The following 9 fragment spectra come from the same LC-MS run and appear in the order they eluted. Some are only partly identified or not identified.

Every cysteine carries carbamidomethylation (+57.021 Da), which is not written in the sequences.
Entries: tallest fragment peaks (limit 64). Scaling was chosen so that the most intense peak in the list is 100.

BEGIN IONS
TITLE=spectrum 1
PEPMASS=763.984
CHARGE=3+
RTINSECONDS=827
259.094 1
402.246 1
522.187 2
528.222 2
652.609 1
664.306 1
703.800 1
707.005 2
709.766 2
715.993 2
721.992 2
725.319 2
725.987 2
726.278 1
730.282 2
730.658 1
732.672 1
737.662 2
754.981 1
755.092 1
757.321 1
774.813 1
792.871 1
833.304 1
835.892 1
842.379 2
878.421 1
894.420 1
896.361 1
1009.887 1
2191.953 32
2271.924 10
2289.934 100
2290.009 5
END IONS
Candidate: DSSTMSHTVAGGGS(+79.97)GDHSHQVR
Conf.: 25%
Not ruled out: DSSTMS(+79.97)HTVAGGGSGDHSHQVR, 20%; DSSTMSHT(+79.97)VAGGGSGDHSHQVR, 10%; other, 45%
Annotated peaks (best match): y3 402.246 | y7 878.421 | b5 522.187 | y17-98^2+ 835.892 | precursor 2289.934

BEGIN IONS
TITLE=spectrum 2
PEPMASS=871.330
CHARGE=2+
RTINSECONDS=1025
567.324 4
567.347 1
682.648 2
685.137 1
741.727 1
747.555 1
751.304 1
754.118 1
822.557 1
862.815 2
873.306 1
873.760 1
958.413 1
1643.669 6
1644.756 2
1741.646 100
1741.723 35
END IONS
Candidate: GDQCCYSHS(+79.97)PPTPR
Conf.: 50%
Not ruled out: GDQCCYS(+79.97)HSPPTPR, 10%; other, 40%
Annotated peaks (best match): y5 567.324 | y8 958.413 | precursor-17^2+ 862.815 | precursor 1741.646

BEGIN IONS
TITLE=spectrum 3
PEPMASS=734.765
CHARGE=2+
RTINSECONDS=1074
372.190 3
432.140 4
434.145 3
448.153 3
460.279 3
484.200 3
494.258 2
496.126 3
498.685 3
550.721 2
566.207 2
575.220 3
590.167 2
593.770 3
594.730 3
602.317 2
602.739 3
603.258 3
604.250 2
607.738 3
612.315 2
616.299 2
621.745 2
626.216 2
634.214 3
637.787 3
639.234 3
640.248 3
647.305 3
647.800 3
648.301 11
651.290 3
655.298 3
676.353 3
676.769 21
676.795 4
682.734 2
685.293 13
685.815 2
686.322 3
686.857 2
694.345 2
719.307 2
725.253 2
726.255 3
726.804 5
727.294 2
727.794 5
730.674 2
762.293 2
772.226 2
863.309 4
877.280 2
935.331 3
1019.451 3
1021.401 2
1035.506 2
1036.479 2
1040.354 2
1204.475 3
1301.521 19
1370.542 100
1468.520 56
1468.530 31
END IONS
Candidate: S(+79.97)PSQY(+79.97)HDFAEK
Conf.: 85%
Not ruled out: other, 15%
Calculated monoisotopic mass: 1467.5109 Da
Annotated peaks: y4 494.258 | y9 1204.475 | y9^2+ 602.739 | y10 1301.521 | b7-98 877.280 | precursor-17^2+ 726.255 | precursor 1468.520

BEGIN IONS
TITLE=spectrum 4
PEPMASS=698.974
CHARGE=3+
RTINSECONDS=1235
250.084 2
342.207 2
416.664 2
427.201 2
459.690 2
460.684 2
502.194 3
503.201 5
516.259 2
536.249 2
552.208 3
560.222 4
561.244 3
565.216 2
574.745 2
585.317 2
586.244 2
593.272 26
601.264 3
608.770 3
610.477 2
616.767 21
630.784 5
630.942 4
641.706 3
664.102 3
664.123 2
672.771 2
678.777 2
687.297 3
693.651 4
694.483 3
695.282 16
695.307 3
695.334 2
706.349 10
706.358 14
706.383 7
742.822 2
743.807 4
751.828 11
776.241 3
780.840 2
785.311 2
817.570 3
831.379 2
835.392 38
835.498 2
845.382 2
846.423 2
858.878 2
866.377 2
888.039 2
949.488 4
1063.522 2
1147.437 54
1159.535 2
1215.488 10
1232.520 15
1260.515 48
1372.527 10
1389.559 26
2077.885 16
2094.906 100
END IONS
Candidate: TGVHHY(+79.97)SGNNIELGTACGK
Conf.: 90%
Calculated monoisotopic mass: 2093.8990 Da
Annotated peaks: y5 536.249 | y6 593.272 | y7 706.358 | y8 835.392 | b10 1147.437 | b11 1260.515 | b12 1389.559 | b12^2+ 695.282 | b13^2+ 751.828 | b16^2+ 866.377 | y11-17 1159.535 | b10-18^2+ 565.216 | b12-17 1372.527 | b13-18^2+ 742.822 | a11 1232.520 | precursor 2094.906

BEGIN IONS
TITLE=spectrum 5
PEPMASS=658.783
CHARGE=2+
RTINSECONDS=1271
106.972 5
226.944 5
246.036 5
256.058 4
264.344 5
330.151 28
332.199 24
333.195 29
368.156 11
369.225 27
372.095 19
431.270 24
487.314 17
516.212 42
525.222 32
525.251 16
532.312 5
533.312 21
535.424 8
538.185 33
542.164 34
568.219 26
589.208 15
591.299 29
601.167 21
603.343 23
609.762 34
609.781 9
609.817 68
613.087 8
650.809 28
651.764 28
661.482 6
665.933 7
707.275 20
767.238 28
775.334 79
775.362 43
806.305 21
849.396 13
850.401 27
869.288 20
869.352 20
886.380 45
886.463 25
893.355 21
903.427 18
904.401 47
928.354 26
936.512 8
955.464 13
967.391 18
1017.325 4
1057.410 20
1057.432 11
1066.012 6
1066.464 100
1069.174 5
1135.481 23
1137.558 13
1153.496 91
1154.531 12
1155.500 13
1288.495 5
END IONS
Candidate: YSYQY(+79.97)TVANK
Conf.: 99%
Calculated monoisotopic mass: 1315.5486 Da
Annotated peaks: y3 332.199 | y5 532.312 | y6 775.334 | y8 1066.464 | y9 1153.496 | y7-17 886.380 | y8-17^2+ 525.222 | y9-18 1135.481 | b5-18 767.238 | b6-17 869.288

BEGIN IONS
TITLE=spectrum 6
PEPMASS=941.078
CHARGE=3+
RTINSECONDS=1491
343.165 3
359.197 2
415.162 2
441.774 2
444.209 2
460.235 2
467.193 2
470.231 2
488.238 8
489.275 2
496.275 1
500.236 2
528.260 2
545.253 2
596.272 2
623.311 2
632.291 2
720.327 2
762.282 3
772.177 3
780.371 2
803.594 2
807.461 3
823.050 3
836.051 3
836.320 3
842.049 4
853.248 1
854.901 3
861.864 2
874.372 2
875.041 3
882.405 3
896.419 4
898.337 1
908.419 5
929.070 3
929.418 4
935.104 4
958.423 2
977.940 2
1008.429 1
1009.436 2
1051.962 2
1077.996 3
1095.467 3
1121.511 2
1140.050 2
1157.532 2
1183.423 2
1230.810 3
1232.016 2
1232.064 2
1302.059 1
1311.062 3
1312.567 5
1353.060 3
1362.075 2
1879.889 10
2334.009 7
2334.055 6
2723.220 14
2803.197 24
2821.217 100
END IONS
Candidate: VTGTEGSSSTLVDY(+79.97)TSTSSTGGS(+79.97)PVRK
Conf.: 30%
Not ruled out: VTGTEGSSSTLVDYTS(+79.97)TSSTGGS(+79.97)PVRK, 10%; VTGTEGSSST(+79.97)LVDYTSTSSTGGS(+79.97)PVRK, 10%; VTGTEGSSSTLVDYTSTS(+79.97)STGGS(+79.97)PVRK, 5%; other, 45%
Annotated peaks (best match): y7 780.371 | y18^2+ 1008.429 | y19^2+ 1051.962 | y20^2+ 1095.467 | y22 2334.009 | y23^2+ 1232.016 | y25^2+ 1311.062 | y25^3+ 874.372 | b4 359.197 | b5 488.238 | b6 545.253 | b7 632.291 | y25-18^2+ 1302.059 | y26-98^2+ 1312.567 | y26-17^2+ 1353.060 | b5-18 470.231 | precursor-98^3+ 908.419 | precursor 2821.217

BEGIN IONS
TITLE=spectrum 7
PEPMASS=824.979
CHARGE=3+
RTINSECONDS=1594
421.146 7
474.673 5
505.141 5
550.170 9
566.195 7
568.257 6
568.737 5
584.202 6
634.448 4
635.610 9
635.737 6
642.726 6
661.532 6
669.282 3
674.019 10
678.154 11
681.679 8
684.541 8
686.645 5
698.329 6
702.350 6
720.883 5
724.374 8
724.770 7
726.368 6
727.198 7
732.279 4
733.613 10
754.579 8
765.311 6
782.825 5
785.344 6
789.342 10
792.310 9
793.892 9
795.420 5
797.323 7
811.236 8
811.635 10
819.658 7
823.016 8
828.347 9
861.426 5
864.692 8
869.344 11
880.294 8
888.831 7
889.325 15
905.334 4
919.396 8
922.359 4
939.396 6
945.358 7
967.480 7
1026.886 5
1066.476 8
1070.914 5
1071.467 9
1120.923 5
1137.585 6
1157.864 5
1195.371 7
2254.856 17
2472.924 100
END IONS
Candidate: SMDSYLNQSYGM(+15.99)DNHS(+79.97)GGGGGSR
Conf.: 50%
Not ruled out: SMDSYLNQSY(+79.97)GM(+15.99)DNHSGGGGGSR, 25%; SMDSYLNQSYGM(+15.99)DNHSGGGGGS(+79.97)R, 15%
Annotated peaks (best match): y13^2+ 642.726 | y17^2+ 888.831 | y18^2+ 945.358 | y19^2+ 1026.886 | y21 2254.856 | b4 421.146 | b5 584.202 | b8 939.396 | y10-17^2+ 474.673 | y16-98^2+ 782.825 | y17-17^2+ 880.294 | b5-18 566.195 | b8-17 922.359 | precursor-98^3+ 792.310 | precursor 2472.924 | y17^2+ isotope 889.325

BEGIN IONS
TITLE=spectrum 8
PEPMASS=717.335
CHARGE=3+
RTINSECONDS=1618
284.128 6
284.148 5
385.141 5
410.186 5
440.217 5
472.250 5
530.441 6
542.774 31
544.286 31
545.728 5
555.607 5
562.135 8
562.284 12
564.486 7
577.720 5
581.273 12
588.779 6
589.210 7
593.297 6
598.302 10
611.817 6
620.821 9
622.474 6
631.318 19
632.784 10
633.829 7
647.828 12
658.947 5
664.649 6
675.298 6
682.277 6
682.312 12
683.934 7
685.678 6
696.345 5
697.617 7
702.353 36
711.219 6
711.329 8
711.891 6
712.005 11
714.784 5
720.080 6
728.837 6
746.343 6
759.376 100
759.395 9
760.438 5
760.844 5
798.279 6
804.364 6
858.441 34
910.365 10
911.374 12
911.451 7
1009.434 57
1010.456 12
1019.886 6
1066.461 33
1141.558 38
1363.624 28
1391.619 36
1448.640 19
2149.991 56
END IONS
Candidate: SAAS(+79.97)REDLVGPEVGASPQSGR
Conf.: 45%
Not ruled out: S(+79.97)AASREDLVGPEVGASPQSGR, 45%
Annotated peaks (best match): y5 544.286 | y6 631.318 | y7 702.353 | y8 759.376 | y9 858.441 | y11^2+ 542.774 | y12 1141.558 | y13^2+ 620.821 | b8 910.365 | b9 1009.434 | b10 1066.461 | b13 1391.619 | b14 1448.640 | y12-18^2+ 562.284 | y13-18^2+ 611.817 | b9-98 911.451 | a13 1363.624 | precursor-18^3+ 711.329 | precursor 2149.991

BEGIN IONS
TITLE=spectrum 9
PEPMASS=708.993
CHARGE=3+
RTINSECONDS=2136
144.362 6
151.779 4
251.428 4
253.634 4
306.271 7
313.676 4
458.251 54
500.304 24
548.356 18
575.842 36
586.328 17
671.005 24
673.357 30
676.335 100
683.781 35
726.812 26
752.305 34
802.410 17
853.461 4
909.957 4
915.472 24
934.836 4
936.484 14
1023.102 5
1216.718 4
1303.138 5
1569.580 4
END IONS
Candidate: SS(+79.97)PPLRT(+79.97)PDVLESSGPAVR
Conf.: 30%
Not ruled out: S(+79.97)S(+79.97)PPLRTPDVLESSGPAVR, 15%; S(+79.97)SPPLRT(+79.97)PDVLESSGPAVR, 15%; other, 40%
Annotated peaks (best match): y6 586.328 | y7 673.357 | y8 802.410 | y9 915.472 | y9^2+ 458.251 | b12^2+ 726.812 | precursor-98^3+ 676.335

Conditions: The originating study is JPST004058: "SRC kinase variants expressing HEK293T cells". Sample organism: Homo sapiens. Sample conditions: strain: HEK293T; material: cell lysate; extract: TiO2 phosphopeptide enrichment. Enzyme: trypsin.